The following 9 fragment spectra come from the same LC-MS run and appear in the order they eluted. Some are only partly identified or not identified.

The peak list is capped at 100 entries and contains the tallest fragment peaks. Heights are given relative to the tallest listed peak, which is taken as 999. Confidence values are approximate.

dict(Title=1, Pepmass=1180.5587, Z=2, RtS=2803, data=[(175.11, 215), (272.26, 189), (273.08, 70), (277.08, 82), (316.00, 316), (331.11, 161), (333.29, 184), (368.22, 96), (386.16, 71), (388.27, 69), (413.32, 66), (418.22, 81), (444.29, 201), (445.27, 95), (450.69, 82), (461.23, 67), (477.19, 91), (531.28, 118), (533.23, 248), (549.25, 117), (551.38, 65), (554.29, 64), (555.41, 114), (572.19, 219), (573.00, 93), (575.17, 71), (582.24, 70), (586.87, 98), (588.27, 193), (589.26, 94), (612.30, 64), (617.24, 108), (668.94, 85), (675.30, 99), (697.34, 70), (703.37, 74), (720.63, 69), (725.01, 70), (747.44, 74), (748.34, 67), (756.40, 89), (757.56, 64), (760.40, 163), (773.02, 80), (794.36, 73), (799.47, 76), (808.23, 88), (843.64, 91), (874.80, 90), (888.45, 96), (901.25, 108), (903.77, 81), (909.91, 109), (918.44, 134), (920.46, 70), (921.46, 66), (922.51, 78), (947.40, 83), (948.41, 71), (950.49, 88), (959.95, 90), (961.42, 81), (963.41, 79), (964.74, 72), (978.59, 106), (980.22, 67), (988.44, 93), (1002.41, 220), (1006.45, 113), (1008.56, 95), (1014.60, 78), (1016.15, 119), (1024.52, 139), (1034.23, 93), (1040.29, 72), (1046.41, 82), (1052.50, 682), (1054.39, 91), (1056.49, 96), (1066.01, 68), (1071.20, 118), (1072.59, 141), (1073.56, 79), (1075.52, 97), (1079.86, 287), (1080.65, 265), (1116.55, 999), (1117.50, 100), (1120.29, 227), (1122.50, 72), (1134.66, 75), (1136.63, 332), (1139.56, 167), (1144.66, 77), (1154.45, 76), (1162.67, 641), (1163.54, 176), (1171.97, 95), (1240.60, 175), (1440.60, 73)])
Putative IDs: {"SNPW[Dioxidation]QQFAETHNKGDRVEGK": 0.75}
Peaks accounted for: y3 333.29 | y5 588.27 | y5 13C 589.26 | a5 617.24 | y6 703.37 | y7 760.40 | y14 2+ 794.36 | y8 888.45 | b7 920.46 | y16 2+ 922.51 | a8 963.41 | y9 1002.41 | b9 1120.29 | y10-NH3 1122.50 | y10 1139.56 | y11 1240.60 | y13 1440.60

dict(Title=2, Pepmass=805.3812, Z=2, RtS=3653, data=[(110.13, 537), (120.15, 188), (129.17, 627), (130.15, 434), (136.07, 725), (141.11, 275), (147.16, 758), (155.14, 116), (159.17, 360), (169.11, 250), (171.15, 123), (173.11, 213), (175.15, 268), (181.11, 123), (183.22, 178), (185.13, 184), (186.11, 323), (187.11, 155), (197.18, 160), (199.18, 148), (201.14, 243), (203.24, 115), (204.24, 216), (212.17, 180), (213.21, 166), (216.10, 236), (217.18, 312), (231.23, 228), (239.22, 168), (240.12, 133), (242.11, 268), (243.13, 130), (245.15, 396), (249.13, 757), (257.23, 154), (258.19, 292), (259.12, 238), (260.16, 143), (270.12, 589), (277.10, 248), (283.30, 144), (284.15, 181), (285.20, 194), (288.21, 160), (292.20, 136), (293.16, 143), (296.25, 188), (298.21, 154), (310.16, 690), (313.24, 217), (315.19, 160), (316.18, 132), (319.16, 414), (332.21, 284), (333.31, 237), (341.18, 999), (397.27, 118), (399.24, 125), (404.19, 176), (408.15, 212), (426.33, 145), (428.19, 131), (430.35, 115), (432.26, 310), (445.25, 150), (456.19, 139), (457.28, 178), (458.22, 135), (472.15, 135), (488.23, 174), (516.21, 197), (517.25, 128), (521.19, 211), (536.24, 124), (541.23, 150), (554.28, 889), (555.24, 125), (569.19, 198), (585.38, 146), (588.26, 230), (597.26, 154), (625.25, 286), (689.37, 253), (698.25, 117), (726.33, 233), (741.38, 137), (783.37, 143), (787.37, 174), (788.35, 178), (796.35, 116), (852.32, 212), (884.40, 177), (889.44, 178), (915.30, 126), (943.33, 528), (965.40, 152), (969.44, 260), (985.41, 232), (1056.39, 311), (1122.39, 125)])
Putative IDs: {"[Delta:H(2)C(2)]-GGEAFHTGC[Carbamidomethyl]IPFYK": 0.90}
Peaks accounted for: H immonium 110.13 | F immonium 120.15 | y1-H2O 129.17 | Y immonium 136.07 | b2 141.11 | y1 147.16 | a3 242.11 | b3 270.12 | y2-H2O 292.20 | y2-NH3 293.16 | y2 310.16 | b4 341.18 | y3 457.28 | b5 488.23 | y4-H2O 536.24 | y4 554.28 | y4 13C 555.24 | a6 597.26 | b6 625.25 | b7 726.33 | b8 783.37 | p-H2O 2+ 796.35 | y7 884.40 | b9 943.33 | y8 985.41 | b10 1056.39 | y9 1122.39

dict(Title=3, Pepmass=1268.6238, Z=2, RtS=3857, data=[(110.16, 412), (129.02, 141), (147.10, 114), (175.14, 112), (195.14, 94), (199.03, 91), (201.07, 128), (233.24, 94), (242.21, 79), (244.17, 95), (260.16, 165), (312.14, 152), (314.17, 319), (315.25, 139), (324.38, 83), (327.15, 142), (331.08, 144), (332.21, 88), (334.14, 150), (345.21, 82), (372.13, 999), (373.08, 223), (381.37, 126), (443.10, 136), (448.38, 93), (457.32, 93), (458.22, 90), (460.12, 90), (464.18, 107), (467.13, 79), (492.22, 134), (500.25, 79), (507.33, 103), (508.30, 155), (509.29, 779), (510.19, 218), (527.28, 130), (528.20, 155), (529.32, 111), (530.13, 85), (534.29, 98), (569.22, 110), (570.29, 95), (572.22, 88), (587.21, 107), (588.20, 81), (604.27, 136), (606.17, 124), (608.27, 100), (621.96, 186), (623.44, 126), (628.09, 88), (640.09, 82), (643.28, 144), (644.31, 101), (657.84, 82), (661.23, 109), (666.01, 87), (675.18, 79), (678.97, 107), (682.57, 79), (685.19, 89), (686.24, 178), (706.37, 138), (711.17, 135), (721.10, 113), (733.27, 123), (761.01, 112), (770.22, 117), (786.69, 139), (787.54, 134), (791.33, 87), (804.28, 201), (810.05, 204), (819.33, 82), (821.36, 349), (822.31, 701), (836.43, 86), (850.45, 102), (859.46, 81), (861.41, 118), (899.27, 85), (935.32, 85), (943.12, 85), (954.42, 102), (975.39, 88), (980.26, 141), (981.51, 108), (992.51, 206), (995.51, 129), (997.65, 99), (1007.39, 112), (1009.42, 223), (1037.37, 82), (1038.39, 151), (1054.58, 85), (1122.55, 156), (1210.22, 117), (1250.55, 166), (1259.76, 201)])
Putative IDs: {"QMAESGVTLHGDETVMQVLHGPAK picked at isotope +1": 0.98}
Peaks accounted for: H immonium 110.16 | y1-H2O 129.02 | y1 147.10 | y2-NH3 201.07 | b2-H2O 242.21 | b2 260.16 | b3-NH3 314.17 | b3 331.08 | y4 372.13 | y4 13C 373.08 | b4-NH3 443.10 | b4 460.12 | y5-NH3 492.22 | y5 509.29 | y5 13C 510.19 | b6-NH3 587.21 | b6 or y6-H2O 604.27 | a7 675.18 | b7-H2O 685.19 | b7-NH3 686.24 | b8 804.28 | y15 2+ 810.05 | b9-H2O 899.27 | b10-NH3 1037.37 | b10 1054.58

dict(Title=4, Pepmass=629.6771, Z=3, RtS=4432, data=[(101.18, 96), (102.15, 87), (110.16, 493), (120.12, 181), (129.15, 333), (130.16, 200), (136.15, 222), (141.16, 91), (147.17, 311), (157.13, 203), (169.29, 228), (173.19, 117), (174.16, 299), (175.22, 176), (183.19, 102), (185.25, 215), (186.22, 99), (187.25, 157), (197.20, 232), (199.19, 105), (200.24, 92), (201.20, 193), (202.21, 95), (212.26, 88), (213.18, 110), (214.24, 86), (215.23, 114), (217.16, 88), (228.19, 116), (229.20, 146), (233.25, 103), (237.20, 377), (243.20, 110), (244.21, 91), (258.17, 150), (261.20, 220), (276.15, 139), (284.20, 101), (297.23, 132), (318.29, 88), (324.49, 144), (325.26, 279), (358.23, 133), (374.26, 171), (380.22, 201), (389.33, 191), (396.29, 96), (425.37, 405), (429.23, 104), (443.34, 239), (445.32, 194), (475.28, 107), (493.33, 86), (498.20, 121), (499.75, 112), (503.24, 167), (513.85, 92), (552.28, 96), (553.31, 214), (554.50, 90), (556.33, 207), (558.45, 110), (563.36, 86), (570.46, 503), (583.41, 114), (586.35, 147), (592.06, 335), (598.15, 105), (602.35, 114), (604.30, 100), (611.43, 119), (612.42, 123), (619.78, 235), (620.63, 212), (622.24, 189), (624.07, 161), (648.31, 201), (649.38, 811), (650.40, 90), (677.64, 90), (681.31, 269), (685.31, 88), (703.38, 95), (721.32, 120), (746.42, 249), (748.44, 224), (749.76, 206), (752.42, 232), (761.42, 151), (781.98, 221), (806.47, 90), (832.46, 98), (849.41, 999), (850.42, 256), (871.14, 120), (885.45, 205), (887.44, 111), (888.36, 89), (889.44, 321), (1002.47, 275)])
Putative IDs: {"[Delta:H(2)C(2)]-IGQAHDIQIHVPYLEK": 0.75}
Peaks accounted for: H immonium 110.16 | y1-H2O 129.15 | Y immonium 136.15 | y1 147.17 | b2 197.20 | y2 276.15 | a3 297.23 | y3 389.33 | b4 396.29 | b8 2+ 445.32 | y4 552.28 | b10 2+ 570.46 | b6 648.31 | y5 649.38 | y5 13C 650.40 | y12 2+ 746.42 | y6 748.44 | b7 761.42 | y13 2+ 781.98 | b14 2+ 806.47 | b15 2+ 871.14 | y7 885.45 | b8 889.44 | b9 1002.47

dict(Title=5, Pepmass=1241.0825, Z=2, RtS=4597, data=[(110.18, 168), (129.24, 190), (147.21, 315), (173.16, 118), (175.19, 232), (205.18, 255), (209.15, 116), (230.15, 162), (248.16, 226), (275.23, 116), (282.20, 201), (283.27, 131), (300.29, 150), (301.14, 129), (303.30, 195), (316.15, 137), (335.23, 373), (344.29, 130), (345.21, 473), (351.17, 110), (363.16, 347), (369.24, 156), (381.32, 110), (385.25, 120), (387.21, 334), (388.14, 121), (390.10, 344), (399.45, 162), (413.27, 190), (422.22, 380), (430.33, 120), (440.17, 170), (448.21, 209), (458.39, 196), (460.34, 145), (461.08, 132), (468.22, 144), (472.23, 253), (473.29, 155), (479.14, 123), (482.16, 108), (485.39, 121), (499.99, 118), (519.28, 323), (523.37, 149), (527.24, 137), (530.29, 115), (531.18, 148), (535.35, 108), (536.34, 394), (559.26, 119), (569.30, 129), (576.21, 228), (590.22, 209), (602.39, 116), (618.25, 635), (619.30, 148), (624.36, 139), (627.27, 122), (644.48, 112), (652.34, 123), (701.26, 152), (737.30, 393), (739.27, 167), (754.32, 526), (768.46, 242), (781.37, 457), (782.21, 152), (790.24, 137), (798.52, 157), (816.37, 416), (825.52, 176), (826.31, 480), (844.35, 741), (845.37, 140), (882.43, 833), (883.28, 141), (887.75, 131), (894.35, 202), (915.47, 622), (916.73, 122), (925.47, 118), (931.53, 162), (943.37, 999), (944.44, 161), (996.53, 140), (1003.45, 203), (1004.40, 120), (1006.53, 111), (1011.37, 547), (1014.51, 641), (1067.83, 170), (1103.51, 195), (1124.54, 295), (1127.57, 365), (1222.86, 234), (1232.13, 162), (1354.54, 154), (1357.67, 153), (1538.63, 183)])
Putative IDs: {"FGASISGSHVAIDDIEGAW[Dioxidation]NSSTK": 0.90}
Peaks accounted for: H immonium 110.18 | y1 147.21 | b2 205.18 | y2-H2O 230.15 | y2 or a3 248.16 | y3 335.23 | b4-H2O 345.21 | b4 363.16 | y4 422.22 | a5 448.21 | y5-NH3 519.28 | a6 535.35 | y5 536.34 | y6-NH3 737.30 | y6 754.32 | a9 816.37 | y7 825.52 | b9-H2O 826.31 | b9 844.35 | b9 13C 845.37 | y8 882.43 | y8 13C 883.28 | a10 915.47 | b10-H2O 925.47 | y17 2+ 931.53 | b10 943.37 | b10 13C 944.44 | b11-H2O 996.53 | y19 2+ 1003.45 | y9 1011.37 | b11 1014.51 | y21 2+ 1103.51 | y10 1124.54 | b12 1127.57 | p-H2O 2+ 1232.13 | y12 1354.54 | b14 1357.67 | y14 1538.63

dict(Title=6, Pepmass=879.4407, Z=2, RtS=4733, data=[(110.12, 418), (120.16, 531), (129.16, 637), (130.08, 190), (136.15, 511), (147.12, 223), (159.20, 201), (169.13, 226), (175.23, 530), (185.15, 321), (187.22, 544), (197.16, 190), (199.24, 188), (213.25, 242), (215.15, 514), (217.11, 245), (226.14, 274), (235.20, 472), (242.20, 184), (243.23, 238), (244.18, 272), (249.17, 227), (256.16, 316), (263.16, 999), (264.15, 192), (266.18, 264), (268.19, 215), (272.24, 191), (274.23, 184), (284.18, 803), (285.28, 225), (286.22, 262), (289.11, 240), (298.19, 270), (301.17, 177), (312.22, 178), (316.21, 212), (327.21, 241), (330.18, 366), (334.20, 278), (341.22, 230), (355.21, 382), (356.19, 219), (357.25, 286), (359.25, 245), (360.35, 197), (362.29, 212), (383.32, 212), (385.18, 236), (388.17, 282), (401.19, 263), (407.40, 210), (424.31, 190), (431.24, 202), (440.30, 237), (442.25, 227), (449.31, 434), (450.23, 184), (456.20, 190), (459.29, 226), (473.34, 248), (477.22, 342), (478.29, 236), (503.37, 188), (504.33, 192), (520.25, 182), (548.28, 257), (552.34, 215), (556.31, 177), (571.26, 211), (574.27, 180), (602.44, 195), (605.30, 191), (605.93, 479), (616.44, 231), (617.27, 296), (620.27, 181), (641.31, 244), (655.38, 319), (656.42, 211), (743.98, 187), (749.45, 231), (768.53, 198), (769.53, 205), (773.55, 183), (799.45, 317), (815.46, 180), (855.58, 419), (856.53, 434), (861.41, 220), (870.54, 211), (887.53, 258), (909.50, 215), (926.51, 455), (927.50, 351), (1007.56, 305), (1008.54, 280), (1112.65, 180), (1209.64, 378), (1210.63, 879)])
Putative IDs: {"FDVDAPWASLSANVHK picked at isotope +1": 0.99}
Peaks accounted for: H immonium 110.12 | y1-H2O 129.16 | y1 147.12 | W immonium 159.20 | a2 235.20 | b2 263.16 | y2-H2O 266.18 | y2 284.18 | a3 334.20 | b3 362.29 | y3 383.32 | b4-H2O 459.29 | b4 477.22 | a5 520.25 | b5 548.28 | y11 2+ 605.30 | a6 617.27 | y6 655.38 | y7 768.53 | y8 855.58 | y9-NH3 909.50 | y9 926.51 | y10 1112.65 | y11 1209.64

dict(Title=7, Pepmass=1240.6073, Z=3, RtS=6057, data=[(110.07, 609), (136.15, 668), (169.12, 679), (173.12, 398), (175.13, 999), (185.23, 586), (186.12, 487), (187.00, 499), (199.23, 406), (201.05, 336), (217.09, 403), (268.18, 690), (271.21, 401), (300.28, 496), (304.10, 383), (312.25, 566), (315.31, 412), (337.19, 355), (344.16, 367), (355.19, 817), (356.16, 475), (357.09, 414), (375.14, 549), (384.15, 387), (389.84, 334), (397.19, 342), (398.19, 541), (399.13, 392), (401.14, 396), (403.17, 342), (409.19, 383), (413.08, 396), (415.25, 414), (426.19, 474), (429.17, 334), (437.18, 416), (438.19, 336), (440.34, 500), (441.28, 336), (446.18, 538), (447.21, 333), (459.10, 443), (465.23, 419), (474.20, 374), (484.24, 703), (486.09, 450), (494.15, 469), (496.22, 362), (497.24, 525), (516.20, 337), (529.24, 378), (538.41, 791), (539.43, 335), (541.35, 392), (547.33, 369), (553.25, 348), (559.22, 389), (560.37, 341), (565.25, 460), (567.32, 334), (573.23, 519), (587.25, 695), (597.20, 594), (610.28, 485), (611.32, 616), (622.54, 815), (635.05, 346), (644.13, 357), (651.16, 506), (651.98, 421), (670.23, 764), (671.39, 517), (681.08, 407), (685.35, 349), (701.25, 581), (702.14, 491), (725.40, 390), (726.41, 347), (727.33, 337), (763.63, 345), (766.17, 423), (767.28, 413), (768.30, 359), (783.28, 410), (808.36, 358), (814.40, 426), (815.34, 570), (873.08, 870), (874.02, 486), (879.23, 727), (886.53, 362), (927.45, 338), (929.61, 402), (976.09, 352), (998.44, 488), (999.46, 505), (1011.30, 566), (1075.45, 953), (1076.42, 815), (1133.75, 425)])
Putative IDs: {"M[Oxidation]QTHHDLPVPAVSEGELVAEGYDLDALLNQHFR picked at isotope +2": 0.98}
Peaks accounted for: H immonium 110.07 | Y immonium 136.15 | y1 175.13 | y3 459.10 | y4 587.25 | b5 651.16 | y5 701.25 | b6 766.17 | y6 814.40 | b16 2+ 873.08 | b7 879.23 | y7 927.45 | b17 2+ 929.61 | y8 998.44 | b9 1075.45 | b9 13C 1076.42

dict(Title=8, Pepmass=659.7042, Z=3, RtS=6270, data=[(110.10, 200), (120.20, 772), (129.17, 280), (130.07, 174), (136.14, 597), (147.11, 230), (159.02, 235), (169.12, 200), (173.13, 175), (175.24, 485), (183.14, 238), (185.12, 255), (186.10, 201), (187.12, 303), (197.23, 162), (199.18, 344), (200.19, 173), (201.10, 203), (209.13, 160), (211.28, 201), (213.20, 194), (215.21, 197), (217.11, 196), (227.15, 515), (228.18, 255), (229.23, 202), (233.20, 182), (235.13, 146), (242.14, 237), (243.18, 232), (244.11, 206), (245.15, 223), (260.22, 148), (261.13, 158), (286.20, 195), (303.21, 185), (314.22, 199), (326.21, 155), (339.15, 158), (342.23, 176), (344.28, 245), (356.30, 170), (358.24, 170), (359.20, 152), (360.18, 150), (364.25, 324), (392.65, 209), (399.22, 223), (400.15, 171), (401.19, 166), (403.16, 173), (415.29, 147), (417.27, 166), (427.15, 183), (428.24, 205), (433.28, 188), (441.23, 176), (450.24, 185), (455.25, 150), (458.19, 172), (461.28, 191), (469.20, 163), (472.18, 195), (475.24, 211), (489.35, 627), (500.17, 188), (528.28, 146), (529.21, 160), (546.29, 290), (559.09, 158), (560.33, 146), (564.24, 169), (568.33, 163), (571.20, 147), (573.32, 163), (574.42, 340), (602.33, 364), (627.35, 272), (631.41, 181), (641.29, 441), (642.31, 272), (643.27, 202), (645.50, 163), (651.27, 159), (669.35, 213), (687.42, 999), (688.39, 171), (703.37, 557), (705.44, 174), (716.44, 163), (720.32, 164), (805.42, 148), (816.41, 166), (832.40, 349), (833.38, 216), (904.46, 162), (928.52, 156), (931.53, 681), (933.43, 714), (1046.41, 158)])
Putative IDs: {"[Acetyl]-LAHPIIPFITETIWQR": 0.80}
Peaks accounted for: H immonium 110.10 | F immonium 120.20 | W immonium 159.02 | y1 175.24 | a2 199.18 | b2-H2O 209.13 | b2 227.15 | y2-NH3 286.20 | y2 303.21 | b6 2+ 344.28 | b3 364.25 | a4 433.28 | b4 461.28 | y3-NH3 472.18 | y3 489.35 | b10 2+ 573.32 | b5 574.42 | y4 602.33 | b6 687.42 | y5 703.37 | y6 832.40 | y6 13C 833.38 | b8 931.53 | y7 933.43

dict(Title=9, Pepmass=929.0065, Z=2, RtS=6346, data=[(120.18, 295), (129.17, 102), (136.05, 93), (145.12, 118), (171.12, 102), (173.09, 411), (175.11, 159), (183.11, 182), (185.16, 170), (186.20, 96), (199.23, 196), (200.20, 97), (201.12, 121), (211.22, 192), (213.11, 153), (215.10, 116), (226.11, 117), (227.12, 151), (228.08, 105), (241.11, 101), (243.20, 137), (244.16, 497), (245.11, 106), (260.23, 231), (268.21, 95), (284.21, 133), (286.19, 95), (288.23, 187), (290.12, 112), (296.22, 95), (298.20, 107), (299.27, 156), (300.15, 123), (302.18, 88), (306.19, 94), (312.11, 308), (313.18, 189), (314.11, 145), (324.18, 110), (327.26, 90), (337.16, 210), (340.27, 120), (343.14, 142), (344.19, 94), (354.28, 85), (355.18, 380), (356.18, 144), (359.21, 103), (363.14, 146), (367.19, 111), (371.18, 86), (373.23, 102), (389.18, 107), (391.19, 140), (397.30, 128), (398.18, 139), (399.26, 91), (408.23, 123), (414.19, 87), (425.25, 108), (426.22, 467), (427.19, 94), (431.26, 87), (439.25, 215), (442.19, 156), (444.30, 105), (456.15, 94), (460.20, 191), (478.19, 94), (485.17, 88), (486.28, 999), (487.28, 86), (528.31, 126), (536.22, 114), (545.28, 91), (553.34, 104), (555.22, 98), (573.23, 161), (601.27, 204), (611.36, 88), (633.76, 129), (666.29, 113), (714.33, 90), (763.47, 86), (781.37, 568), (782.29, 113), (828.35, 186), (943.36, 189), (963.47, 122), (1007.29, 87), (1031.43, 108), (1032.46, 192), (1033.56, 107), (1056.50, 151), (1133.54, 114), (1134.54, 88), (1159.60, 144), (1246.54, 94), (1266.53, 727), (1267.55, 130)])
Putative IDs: {"TAAFSLPLLN[Deamidated]NLDPELK": 0.90, "TAAFSLPLLNN[Deamidated]LDPELK": 0.05}
Positional isomers that this scan does not fully resolve.
Peaks accounted for for the first candidate: F immonium 120.18 | y1-H2O 129.17 | a2 145.12 | b2 173.09 | b3-H2O 226.11 | b3 244.16 | y2 260.23 | a4 363.14 | y3-H2O 371.18 | b4-H2O 373.23 | y3 389.18 | b4 391.19 | b5-H2O 460.20 | b5 478.19 | y4 486.28 | y4 13C 487.28 | b6-H2O 573.23 | y5 601.27 | y6 714.33 | y7 828.35 | y8 943.36 | y9 1056.50 | y11 1266.53 | y11 13C 1267.55

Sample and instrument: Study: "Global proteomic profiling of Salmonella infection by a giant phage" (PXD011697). Sample source (organism): Salmonella phage SPN3US. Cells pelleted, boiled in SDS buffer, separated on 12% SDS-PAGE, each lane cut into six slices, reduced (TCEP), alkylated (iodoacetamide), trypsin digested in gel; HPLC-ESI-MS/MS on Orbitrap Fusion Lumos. Sample conditions: material: cells; medium: M9CA medium with glucose. Protease: trypsin. The measurements were made on Orbitrap Fusion Lumos. Low-resolution MS/MS; allow 0.5 m/z on fragment masses.